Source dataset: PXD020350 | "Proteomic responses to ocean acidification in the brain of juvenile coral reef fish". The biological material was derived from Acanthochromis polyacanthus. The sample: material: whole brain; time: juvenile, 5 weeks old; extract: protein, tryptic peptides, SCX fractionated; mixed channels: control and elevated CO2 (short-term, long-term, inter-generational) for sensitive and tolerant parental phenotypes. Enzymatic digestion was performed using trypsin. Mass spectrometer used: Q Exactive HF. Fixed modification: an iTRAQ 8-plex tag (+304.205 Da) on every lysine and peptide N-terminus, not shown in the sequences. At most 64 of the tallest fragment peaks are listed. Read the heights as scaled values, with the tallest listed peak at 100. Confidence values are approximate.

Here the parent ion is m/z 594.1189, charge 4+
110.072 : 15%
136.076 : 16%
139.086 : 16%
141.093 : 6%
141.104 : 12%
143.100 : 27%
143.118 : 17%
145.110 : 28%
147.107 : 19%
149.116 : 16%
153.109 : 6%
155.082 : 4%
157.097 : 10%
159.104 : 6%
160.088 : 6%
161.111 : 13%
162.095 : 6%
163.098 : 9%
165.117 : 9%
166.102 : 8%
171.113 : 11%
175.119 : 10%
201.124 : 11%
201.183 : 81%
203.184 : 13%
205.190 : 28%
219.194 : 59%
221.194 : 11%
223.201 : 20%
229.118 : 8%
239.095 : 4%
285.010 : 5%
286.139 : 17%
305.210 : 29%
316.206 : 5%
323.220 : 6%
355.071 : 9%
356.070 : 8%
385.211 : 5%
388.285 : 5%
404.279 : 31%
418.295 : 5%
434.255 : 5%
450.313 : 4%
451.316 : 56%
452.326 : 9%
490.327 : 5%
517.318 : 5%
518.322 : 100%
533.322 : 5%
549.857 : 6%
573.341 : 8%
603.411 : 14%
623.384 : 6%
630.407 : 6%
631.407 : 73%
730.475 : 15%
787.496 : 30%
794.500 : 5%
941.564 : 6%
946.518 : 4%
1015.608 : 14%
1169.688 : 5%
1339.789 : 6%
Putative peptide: VNLVGIDIFTNKK - firm
Mods: only the fixed ones
Molecular formula: C88[13C]21H185N26[15N]3O28
Share of listed intensity explained: 39%
Bond coverage: 9 of 12
Ions assigned:
* 286.139 = int(GID)
* 305.210 = tag ion
* 404.279 = b1
* 451.316 = y1
* 490.327 = a2
* 518.322 = b2
* 549.857 = y4^2
* 603.411 = a3
* 623.384 = y5^2
* 631.407 = b3
* 730.475 = b4
* 787.496 = b5
* 1015.608 = b7